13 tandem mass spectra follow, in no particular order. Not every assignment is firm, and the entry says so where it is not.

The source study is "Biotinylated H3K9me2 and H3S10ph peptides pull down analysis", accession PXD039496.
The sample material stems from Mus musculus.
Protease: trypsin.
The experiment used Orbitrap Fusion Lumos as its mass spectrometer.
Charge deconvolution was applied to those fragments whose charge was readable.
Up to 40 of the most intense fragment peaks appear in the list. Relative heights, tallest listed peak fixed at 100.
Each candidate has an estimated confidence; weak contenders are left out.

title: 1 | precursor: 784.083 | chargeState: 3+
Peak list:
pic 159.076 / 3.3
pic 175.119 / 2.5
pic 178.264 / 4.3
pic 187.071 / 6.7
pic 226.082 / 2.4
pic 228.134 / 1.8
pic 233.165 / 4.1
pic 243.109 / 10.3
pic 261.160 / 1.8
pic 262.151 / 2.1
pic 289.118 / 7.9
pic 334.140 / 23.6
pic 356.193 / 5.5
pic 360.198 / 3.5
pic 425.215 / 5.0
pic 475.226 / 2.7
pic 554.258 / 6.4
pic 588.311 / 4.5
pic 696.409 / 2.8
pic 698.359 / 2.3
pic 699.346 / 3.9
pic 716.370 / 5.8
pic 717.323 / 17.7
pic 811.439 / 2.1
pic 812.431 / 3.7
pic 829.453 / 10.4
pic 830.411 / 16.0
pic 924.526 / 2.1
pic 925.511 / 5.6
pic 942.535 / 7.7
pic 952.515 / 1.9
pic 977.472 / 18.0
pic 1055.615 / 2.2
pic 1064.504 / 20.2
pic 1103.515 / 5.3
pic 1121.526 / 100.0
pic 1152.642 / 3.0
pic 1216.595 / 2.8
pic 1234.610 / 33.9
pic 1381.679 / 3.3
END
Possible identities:
#1 NQILNLTTDNAN[-17.0265]ILLQIDNAR: low, 50%
#2 NQILNLTTDN[-17.0265]ANILLQIDNAR: very low, 20%
Peak annotations under the best match:
y1	175.119
b2-NH3	226.082
b2	243.109
b3	356.193
y3	360.198
y4	475.226
y5	588.311
b6	696.409
y6-H2O	698.359
y6-NH3	699.346
y6	716.370
y7-H2O	811.439
y7-NH3	812.431
y7	829.453
y8-H2O	924.526
y8-NH3	925.511
y8	942.535
y9	1055.615
y10	1152.642

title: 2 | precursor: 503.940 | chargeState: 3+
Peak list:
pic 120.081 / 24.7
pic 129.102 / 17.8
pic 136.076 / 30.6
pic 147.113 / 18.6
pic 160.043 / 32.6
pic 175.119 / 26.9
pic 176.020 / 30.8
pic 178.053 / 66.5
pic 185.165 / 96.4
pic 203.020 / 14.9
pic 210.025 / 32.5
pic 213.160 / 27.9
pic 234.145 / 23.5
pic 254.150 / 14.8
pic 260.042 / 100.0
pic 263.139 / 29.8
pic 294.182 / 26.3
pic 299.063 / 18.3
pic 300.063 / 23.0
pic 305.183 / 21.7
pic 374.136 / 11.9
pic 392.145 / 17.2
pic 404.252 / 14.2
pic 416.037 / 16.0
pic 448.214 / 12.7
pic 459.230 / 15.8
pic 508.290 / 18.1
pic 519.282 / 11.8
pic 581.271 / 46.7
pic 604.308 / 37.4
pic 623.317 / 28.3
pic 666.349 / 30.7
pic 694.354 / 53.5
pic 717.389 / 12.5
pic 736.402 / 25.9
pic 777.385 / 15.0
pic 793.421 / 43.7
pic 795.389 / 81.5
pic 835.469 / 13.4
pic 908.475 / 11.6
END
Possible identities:
#1 SQIHDIVLVGGS[+27.9949]TR: very low, 20%
#2 SQIHDIVLVGGST[+27.9949]R: very low, 15%
Peak annotations under the best match:
y1	175.119
y4	448.214
b5	581.271
y6	604.308
b6	694.354
y7	717.389
b7	793.421

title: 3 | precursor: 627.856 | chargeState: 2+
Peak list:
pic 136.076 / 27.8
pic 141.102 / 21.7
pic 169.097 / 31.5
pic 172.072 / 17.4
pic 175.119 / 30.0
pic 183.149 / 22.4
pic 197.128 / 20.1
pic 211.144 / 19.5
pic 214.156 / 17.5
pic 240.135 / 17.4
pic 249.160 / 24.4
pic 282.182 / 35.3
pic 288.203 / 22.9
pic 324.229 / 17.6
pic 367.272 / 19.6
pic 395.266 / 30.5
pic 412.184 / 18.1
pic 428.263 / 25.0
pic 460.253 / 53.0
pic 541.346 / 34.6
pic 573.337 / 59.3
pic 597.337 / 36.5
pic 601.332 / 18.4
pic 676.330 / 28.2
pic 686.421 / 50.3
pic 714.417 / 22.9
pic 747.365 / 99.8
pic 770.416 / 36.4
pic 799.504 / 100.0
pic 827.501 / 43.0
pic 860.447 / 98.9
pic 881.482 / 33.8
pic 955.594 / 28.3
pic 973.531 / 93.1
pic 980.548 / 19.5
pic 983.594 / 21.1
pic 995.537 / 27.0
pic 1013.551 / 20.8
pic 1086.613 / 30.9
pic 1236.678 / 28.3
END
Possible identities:
#1 APILIATDVAS[+27.9949]R: fairly high, 85%
Peak annotations:
a2	141.102
b2	169.097
y1	175.119
b3	282.182
int(PIL)	324.229
a4	367.272
b4	395.266
y4	460.253
y6	676.330
y7	747.365
y8	860.447
y9	973.531
y10	1086.613

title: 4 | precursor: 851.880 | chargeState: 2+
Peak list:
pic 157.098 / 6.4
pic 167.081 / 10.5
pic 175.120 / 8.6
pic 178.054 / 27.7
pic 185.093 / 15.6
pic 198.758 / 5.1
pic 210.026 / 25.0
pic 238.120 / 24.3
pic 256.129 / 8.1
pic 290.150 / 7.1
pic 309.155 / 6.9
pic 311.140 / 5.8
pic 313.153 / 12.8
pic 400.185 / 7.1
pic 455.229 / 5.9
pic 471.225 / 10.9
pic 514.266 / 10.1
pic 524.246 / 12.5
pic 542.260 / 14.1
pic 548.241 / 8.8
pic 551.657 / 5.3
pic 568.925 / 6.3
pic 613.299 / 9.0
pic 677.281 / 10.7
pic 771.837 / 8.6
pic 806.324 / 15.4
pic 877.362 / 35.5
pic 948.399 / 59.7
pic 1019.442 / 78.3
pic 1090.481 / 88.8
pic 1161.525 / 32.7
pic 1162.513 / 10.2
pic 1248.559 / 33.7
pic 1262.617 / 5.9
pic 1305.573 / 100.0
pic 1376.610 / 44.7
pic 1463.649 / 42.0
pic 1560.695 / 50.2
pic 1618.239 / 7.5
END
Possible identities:
#1 AAPSAGSAAAAAEEEES[+27.9949]R: fairly high, 90%
Peak annotations:
int(PS-CO)	157.098
y1	175.120
int(PS)	185.093
y2	290.150
b4-H2O	309.155
int(PSAG)	313.153
int(PSAGS)	400.185
b6	455.229
int(PSAGSA)	471.225
a7	514.266
b7-H2O	524.246
b7	542.260
y4	548.241
b8	613.299
y5	677.281
y16-H2O++	771.837
y6	806.324
y7	877.362
y8	948.399
y9	1019.442
y10	1090.481
y11	1161.525
y12	1248.559
y13	1305.573
y14	1376.610
y15	1463.649
y16	1560.695

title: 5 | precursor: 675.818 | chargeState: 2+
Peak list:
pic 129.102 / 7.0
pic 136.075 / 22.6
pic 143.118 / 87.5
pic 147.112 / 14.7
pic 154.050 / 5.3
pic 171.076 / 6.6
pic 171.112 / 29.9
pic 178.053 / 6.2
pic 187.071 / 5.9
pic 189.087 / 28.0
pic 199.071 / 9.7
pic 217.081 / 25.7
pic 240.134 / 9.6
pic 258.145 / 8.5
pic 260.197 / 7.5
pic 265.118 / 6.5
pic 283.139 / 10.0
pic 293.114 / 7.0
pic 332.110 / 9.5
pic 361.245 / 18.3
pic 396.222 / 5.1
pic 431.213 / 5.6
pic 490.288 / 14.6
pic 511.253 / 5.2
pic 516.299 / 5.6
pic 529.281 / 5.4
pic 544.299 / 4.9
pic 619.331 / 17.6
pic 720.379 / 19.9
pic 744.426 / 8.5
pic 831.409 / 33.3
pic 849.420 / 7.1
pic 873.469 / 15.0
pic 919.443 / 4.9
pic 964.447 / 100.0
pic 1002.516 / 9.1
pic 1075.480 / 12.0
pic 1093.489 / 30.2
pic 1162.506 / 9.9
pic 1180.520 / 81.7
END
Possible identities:
#1 GLSEDT[+27.9949]TEETLK: fairly high, 85%
Peak annotations:
y1-H2O	129.102
a2	143.118
y1	147.112
b2	171.112
int(SE-CO)	189.087
int(SE-H2O)	199.071
int(SE)	217.081
b3-H2O	240.134
b3	258.145
y2	260.197
int(SED)	332.110
y3	361.245
y4	490.288
y5	619.331
y6	720.379
y7-H2O	831.409
y7	849.420
y8	964.447
y9-H2O	1075.480
y9	1093.489
y10-H2O	1162.506
y10	1180.520

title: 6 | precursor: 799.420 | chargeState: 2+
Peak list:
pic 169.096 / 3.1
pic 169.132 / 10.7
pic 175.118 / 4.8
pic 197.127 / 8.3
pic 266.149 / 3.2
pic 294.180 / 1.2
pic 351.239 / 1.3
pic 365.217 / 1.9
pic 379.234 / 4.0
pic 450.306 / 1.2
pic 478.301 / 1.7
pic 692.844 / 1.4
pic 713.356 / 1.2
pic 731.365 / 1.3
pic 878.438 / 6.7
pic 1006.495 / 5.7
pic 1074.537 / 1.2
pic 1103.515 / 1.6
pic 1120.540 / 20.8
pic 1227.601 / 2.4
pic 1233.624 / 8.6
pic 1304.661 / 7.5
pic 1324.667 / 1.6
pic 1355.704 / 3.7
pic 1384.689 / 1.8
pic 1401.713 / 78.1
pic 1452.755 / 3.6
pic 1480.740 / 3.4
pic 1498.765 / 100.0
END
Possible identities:
#1 VPPAINQFT[+27.9949]QALDR: fairly high, 85%
Peak annotations:
int(PA)	169.096
a2	169.132
y1	175.118
b2	197.127
int(PPA)	266.149
b3	294.180
b4	365.217
int(PPAI)	379.234
a5	450.306
b5	478.301
y12-NH3++	692.844
y6-H2O	713.356
y6	731.365
y7	878.438
y8	1006.495
y9-NH3	1103.515
y9	1120.540
y10	1233.624
y11	1304.661
y12-NH3	1384.689
y12	1401.713
y13-H2O	1480.740
y13	1498.765

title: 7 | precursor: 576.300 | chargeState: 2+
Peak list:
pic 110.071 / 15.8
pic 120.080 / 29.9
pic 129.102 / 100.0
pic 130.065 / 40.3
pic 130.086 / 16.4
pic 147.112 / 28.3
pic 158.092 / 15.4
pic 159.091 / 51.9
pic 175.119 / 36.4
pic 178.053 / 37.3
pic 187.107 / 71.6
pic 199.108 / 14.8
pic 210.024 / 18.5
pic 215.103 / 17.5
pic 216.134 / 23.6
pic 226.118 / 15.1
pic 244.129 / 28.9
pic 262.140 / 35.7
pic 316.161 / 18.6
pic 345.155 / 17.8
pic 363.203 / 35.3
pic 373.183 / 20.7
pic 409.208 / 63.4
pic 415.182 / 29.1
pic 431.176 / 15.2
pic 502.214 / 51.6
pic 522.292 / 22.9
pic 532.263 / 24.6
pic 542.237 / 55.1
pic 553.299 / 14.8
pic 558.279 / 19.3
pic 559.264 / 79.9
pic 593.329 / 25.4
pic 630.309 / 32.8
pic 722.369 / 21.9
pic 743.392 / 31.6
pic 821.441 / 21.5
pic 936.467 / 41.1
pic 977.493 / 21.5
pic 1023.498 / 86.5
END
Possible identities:
#1 KSDVEAIFS[+27.9949]K: fairly high, 90%
Peak annotations:
imm. F	120.080
y1-H2O	129.102
y1-NH3	130.086
y1	147.112
int(DV-CO)	187.107
b2-NH3	199.108
int(DV)	215.103
b2	216.134
y2-H2O	244.129
y2	262.140
y3	409.208
int(DVEA)	415.182
int(SDVE)	431.176
y4	522.292
y5	593.329
b6	630.309
y6	722.369
b7	743.392
y7	821.441
y8	936.467
y9	1023.498

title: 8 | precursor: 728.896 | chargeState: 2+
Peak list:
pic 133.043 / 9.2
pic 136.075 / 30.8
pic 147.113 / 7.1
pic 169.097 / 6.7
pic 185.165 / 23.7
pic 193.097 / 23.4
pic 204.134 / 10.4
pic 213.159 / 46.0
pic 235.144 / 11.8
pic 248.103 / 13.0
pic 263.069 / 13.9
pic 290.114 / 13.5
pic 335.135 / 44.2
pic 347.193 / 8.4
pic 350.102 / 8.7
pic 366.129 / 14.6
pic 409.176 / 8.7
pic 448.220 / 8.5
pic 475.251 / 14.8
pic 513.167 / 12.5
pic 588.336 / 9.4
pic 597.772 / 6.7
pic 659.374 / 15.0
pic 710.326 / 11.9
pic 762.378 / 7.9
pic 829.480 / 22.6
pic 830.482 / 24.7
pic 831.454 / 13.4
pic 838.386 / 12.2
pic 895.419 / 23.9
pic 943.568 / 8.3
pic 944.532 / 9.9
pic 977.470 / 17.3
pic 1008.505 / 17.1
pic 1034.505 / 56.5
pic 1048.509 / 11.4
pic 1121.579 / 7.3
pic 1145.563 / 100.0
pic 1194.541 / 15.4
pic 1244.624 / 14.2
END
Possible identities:
#1 LVVPASQC[+57.0215]GS[+27.9949]LIGK: medium, 80%
Peak annotations:
imm. C(cam)	133.043
y1	147.113
a2	185.165
y2	204.134
b2	213.159
y7	762.378
y9	977.470
y10	1048.509
y11	1145.563
y12	1244.624

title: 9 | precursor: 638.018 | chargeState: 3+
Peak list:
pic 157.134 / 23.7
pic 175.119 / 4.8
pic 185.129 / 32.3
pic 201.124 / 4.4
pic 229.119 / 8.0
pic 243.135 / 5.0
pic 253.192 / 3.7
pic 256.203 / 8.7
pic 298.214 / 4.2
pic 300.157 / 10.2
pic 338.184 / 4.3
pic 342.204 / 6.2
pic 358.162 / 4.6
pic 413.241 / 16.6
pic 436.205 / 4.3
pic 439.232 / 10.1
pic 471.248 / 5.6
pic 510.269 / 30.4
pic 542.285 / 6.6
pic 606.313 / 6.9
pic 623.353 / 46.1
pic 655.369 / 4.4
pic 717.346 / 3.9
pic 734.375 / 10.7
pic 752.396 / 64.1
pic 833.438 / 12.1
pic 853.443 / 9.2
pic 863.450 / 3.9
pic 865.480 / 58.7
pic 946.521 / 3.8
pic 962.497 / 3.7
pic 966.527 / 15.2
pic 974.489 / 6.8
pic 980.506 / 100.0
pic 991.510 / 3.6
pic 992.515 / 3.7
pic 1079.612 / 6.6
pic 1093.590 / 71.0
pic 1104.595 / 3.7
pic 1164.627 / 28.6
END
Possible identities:
#1 KPAGPSVSELIVQAVSSS[+27.9949]K: very low, 15%
#2 KPAGPSVSELIVQAVSS[+27.9949]SK: very low, 15%
#3 KPAGPSVSELIVQAVS[+27.9949]SSK: very low, 15%
Peak annotations under the best match:
y4	436.205
y6	606.313
y7-NH3	717.346
y7	734.375
y8	833.438
b9	853.443
y9	946.521
b10	966.527
b11	1079.612

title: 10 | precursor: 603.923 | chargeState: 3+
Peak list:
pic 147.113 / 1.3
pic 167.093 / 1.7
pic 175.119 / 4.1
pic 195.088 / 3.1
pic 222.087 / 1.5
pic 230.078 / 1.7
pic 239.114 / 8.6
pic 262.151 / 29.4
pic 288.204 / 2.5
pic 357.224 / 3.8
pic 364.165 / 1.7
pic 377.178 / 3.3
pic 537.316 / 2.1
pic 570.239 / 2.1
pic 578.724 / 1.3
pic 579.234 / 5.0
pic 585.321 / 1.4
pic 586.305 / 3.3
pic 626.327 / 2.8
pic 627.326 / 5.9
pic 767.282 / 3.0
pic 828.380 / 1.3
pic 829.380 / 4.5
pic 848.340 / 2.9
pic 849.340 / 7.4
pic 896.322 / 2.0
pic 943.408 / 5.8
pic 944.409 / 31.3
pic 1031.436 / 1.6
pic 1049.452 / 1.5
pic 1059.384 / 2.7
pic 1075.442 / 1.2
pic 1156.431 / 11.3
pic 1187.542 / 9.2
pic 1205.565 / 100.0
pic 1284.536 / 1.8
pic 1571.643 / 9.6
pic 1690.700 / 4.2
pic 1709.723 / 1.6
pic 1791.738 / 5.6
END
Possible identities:
#1 THTGEKPYEC[+57.0215]DQC[+57.0215]GK: low, 55%
Peak annotations:
y1	147.113
b2	239.114
y3	364.165
y14+++	570.239
y9++	578.724
y6	767.282
y7	896.322
y8	1059.384
y9	1156.431
y10	1284.536
y13	1571.643
y14-H2O	1690.700

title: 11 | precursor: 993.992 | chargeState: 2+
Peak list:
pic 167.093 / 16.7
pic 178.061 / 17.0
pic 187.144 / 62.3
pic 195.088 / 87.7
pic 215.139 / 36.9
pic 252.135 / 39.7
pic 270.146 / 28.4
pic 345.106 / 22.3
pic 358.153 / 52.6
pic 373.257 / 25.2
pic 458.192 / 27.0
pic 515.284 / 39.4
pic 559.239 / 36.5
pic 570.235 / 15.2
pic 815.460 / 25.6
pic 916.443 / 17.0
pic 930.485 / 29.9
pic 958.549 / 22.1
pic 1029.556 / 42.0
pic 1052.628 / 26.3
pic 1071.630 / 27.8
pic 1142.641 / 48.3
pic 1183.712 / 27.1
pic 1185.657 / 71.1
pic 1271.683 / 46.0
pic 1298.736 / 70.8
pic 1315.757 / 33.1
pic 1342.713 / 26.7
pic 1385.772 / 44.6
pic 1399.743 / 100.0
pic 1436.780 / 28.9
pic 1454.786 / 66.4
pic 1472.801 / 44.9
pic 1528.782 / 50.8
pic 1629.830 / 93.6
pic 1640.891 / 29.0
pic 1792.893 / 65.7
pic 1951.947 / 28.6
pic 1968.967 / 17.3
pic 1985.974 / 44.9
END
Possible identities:
#1 GHYTEGAELVDS[+27.9949]VLDVVR: fairly high, 85%
Peak annotations:
a2	167.093
b2	195.088
b3	358.153
y3	373.257
y9++	515.284
b5-H2O	570.235
y7	815.460
y8	930.485
y9	1029.556
y10	1142.641
y11	1271.683
y12	1342.713
y13	1399.743
y14	1528.782
y15	1629.830
y16	1792.893

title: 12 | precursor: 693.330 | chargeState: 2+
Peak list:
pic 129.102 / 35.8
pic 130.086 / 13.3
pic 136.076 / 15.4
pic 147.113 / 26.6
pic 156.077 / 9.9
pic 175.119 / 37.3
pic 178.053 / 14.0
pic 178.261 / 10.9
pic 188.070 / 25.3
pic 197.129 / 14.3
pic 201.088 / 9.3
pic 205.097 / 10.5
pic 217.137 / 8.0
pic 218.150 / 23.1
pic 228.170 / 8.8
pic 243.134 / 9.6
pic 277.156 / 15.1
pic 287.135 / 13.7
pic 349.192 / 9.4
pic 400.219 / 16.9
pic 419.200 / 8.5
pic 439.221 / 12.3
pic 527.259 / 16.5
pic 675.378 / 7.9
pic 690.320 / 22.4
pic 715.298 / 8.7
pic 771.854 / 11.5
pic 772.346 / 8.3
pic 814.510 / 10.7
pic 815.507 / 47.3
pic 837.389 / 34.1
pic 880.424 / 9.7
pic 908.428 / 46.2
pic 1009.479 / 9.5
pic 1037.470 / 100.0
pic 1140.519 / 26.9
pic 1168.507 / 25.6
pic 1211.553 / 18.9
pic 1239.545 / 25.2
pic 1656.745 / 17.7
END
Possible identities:
#1 [+57.0215]-RPTDYFAEMAK: very low, 30%
#2 RPTD[+57.0215]YFAEMAK: very low, 20%
Peak annotations under the best match:
y1-H2O	129.102
y1-NH3	130.086
imm. Y	136.076
y1	147.113
int(AE)	201.088
y2	218.150
y3	349.192
b6++	419.200
b4	527.259
b5	690.320
b6	837.389
b7	908.428
a8	1009.479
b8	1037.470
a9	1140.519
b9	1168.507
a10	1211.553
b10	1239.545

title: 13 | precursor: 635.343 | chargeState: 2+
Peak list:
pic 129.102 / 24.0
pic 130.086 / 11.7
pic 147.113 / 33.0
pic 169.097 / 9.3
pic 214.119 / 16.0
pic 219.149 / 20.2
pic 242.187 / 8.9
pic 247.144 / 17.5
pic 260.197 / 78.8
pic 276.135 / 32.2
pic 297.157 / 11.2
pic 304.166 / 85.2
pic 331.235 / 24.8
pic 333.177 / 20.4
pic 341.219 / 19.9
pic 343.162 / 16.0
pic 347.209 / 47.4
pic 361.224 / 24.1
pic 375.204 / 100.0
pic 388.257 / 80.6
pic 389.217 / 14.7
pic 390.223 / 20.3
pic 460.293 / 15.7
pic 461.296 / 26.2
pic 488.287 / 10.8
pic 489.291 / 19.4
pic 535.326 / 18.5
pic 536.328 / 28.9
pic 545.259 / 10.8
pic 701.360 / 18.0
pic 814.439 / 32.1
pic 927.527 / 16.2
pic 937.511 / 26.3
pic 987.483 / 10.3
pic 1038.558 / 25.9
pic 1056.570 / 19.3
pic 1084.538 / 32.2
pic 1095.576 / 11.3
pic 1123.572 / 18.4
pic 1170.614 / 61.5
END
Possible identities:
#1 VNT[+27.9949]LIRPDGEK: fairly high, 90%
Peak annotations:
y1-H2O	129.102
y1-NH3	130.086
y1	147.113
b2	214.119
y3	333.177
b3	343.162
y5	545.259
y6	701.360
y7	814.439
y8	927.527
b8	937.511
y9-H2O	1038.558
y9	1056.570
a10	1095.576
b10	1123.572
y10	1170.614